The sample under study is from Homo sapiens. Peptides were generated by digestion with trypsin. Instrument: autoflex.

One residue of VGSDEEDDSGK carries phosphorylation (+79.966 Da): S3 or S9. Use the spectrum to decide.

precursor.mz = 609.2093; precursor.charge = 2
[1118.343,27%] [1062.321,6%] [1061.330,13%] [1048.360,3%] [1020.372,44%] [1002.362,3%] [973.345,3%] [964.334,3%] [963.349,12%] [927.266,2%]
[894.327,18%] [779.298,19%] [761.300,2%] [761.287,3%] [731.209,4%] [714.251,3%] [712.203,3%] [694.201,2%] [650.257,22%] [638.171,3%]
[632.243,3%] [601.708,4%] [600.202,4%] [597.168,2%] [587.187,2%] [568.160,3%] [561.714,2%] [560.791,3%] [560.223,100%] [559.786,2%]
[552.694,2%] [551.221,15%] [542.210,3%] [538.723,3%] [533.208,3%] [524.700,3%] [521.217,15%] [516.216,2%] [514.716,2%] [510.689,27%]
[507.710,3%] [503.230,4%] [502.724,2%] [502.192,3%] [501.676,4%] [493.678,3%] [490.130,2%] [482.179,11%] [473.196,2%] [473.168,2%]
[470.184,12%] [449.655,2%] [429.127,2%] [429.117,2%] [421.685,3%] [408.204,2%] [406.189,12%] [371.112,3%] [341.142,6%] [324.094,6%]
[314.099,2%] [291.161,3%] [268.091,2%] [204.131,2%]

S3 accounts for y6 at 650.257, y7 at 779.298 and y8 at 894.327, which S9 cannot do. The modification is assigned to S3: VGS(ph)DEEDDSGK.

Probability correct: 99%
Marked peaks:
- y2, 204.131
- y3, 291.161
- b3, 324.094
- b4-H3PO4, 341.142
- y4, 406.189
- b5-H3PO4, 470.184
- y9-H3PO4(2+), 482.179
- y10-H3PO4(2+), 510.689
- y5, 521.217
- parent-H3PO4(2+), 560.223
- b5, 568.160
- parent-H2O(2+), 600.202
- y6-H2O, 632.243
- y6, 650.257
- b7-H3PO4, 714.251
- y7-H2O, 761.287
- y7, 779.298
- y8, 894.327
- b8, 927.266
- y9-H3PO4, 963.349
- y10-H3PO4, 1020.372
- y9, 1061.330
- y10, 1118.343